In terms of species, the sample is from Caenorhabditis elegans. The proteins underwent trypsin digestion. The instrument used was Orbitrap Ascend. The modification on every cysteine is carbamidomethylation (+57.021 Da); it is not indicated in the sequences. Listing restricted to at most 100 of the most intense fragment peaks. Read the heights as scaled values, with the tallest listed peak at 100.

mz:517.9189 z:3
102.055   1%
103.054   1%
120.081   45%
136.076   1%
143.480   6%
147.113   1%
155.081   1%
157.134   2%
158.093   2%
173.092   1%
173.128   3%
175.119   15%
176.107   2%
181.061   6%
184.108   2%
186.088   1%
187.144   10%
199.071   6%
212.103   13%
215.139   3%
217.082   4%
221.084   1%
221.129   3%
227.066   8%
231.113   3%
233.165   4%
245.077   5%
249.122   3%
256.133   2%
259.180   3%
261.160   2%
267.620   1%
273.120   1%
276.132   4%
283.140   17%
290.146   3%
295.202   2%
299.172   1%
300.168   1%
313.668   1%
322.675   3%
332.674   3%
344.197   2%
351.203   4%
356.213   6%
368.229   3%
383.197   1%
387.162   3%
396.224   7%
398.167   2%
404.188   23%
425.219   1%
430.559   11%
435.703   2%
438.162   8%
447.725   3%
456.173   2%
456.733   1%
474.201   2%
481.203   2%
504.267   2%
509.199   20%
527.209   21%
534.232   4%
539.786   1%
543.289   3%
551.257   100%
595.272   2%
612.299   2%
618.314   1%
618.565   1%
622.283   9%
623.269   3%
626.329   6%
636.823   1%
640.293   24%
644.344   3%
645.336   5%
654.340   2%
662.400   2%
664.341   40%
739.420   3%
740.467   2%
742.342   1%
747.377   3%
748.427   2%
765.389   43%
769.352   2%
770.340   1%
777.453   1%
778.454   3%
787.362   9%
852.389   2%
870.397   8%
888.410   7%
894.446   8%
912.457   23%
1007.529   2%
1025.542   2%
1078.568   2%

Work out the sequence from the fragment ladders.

Precursor m/z 517.9189, charge 3+, neutral mass 1550.735 Da.

y ladder (C-terminus first), start = water + proton (19.018):
y1 175.119: +156.101 = R
y2 290.146: +115.027 = D
y3 404.188: +114.042 = N
y4 551.257: +147.069 = F
y5 664.341: +113.084 = L/I
y6 765.389: +101.048 = T
y7 912.457: +147.068 = F
y8 1025.542: +113.085 = L/I
Intact peptide (MH+) less the final y ion: 526.20 = residues left unassigned

b ladder as read from the N-terminus, with a proton (1.007) as the base:
b2 245.077: +244.070 = a mass that would fit D + E, or M(+15.99) + P
b4 456.173: +211.096 = a mass that would fit N + P
b5 527.209: +71.036 = A
b6 640.293: +113.084 = L/I
b7 787.362: +147.069 = F
b8 888.410: +101.048 = T

Putting the steps together: [244.070 Da][211.096 Da]ALFTLFNDR. This is not a full sequence. Any L could be I.

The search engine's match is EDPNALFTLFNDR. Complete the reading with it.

244.070 = ED (calculated 244.070)
211.096 = PN (calculated 211.096)
The whole peptide comes to 1550.737 Da, against 1550.735 measured.

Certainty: confident
Fragment assignments: 551.257: y4; 120.081: immonium F; 765.389: y6; 664.341: y5; 640.293: b6; 912.457: y7; 404.188: y3; 527.209: b5; 509.199: b5-H2O; 283.140: int PNA; 175.119: y1; 212.103: int PN; 187.144: int TL-CO; 787.362: b7; 622.283: b6-H2O; 870.397: b8-H2O; 894.446: y7-H2O; 227.066: b2-H2O; 438.162: b4-H2O; 396.224: int PNAL; 888.410: b8; 645.336: y11-H2O²⁺; 245.077: b2; 276.132: y4²⁺; 534.232: y4-NH3; 233.165: int LF-CO; 217.082: a2; 231.113: int FT-H2O; 623.269: b6-NH3; 332.674: y5²⁺; 215.139: int TL; 221.129: int FT-CO; 747.377: y6-H2O; 447.725: y7-H2O²⁺; 387.162: y3-NH3; 543.289: int PNALF; 249.122: int FT; 644.344: int PNALFT; 290.146: y2; 654.340: y11²⁺; 1025.542: y8; 504.267: y8-H2O²⁺; 261.160: int LF; 769.352: b7-H2O; 612.299: a6; 1007.529: y8-H2O; 456.173: b4; 398.167: int DPNA; 1078.568: y9-H2O; 184.108: int PN-CO; 158.093: y1-NH3; 102.055: a1; 770.340: b7-NH3; 539.786: y9-H2O²⁺; 383.197: y6²⁺; 186.088: int NA; 273.120: y2-NH3; 456.733: y7²⁺; 267.620: y4-NH3²⁺; 299.172: int NAL